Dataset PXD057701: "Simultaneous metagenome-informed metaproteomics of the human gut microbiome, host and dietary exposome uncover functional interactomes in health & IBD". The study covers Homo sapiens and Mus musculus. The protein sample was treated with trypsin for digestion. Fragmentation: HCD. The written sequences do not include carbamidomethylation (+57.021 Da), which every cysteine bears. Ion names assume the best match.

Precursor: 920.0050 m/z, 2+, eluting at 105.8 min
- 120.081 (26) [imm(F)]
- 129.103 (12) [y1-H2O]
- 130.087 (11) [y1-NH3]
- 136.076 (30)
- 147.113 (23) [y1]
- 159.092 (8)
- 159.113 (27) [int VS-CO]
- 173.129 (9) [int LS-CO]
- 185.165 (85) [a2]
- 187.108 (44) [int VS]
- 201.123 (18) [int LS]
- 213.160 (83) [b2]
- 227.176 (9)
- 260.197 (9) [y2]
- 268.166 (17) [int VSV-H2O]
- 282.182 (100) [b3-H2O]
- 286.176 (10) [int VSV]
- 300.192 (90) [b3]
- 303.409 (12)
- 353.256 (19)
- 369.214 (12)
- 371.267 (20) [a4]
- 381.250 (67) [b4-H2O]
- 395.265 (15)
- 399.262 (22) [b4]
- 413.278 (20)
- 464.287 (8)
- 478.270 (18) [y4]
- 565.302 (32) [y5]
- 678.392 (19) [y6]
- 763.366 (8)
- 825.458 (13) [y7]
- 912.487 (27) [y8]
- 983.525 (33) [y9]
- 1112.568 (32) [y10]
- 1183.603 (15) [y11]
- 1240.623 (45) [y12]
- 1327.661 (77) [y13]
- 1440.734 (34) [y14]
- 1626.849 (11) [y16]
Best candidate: LVSVLSGAEASFLSSMIK
Estimated probability: 99%
Modifications: none
Elemental formula: C82H139N19O26S
Monoisotopic mass: 1837.9859 Da
Error: +5.2 ppm
Explained intensity: 88%
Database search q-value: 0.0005
Measured neutral mass: 1837.995 Da
Specificity: one end was not made by the enzyme